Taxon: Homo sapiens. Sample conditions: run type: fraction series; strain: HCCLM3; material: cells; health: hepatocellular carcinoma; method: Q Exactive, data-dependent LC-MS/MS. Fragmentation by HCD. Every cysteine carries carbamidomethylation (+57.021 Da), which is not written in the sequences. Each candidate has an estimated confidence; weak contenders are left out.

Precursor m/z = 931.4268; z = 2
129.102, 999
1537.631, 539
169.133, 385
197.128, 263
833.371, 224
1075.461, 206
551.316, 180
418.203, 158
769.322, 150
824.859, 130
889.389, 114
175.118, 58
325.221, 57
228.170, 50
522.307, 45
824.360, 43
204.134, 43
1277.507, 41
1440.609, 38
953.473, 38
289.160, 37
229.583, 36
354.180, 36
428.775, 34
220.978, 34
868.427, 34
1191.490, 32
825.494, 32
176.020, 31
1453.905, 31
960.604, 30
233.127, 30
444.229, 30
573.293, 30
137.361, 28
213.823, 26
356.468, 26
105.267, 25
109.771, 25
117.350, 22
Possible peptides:
#1 PVKPYSDGEGGIEDENR | 99%
Molecular formula: C78H120N22O31
Share of listed intensity explained: 56%
Bonds covered: 8 of 16
Protein: Nuclear pore complex protein Nup205 (NUP205, Q92621)
Location: 1148-1164
Observed mass: 1860.839 Da
Stretches of unproven order: P1-V2, P4-Y5, S6-D7, G8-E9, G10-D14
Matched peaks: 169.133 -> a2, 175.118 -> y1, 197.128 -> b2, 228.170 -> int. VK, 289.160 -> y2, 325.221 -> b3, 418.203 -> y3, 769.322 -> y14++, 824.360 -> y15-H2O++, 824.859 -> y15-NH3++, 833.371 -> y15++, 889.389 -> y8, 1075.461 -> y10, 1277.507 -> y12, 1537.631 -> y14